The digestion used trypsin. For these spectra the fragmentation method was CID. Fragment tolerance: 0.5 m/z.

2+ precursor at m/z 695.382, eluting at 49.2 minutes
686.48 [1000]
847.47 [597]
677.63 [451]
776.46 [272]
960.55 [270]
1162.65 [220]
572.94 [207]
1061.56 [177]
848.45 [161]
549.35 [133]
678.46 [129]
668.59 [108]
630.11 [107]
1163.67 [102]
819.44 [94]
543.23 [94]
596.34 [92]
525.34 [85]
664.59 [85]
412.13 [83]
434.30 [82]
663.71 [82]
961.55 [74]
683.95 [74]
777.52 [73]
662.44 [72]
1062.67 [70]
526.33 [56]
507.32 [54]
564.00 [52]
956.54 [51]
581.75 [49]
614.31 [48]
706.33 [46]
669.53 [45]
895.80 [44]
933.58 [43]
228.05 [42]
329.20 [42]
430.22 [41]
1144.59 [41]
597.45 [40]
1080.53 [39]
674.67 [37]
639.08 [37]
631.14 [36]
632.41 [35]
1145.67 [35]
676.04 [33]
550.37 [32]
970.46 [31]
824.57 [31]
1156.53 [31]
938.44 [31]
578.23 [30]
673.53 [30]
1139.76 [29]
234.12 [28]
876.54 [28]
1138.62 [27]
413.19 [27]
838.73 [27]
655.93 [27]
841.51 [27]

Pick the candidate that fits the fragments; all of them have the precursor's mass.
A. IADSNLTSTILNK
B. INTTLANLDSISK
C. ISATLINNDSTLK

(B)

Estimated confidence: almost certain
Fragment matches:
* 234.12 = y2
* 434.30 = y4
* 549.35 = y5
* 662.44 = y6
* 776.46 = y7
* 847.47 = y8
* 960.55 = y9
* 1061.56 = y10
* 1162.65 = y11
* 228.05 = b2
* 430.22 = b4
* 543.23 = b5
* 614.31 = b6
* 841.51 = b8
* 956.54 = b9
* 1156.53 = b11
* 1144.59 = y11-H2O
* 572.94 = y11-H2O 2+
* 412.13 = b4-H2O
* 525.34 = b5-H2O
* 596.34 = b6-H2O
* 938.44 = b9-H2O
* 1138.62 = b11-H2O
* 686.48 = precursor-H2O 2+
* 550.37 = y5 13C
* 777.52 = y7 13C
* 848.45 = y8 13C
* 961.55 = y9 13C
* 1062.67 = y10 13C
* 1163.67 = y11 13C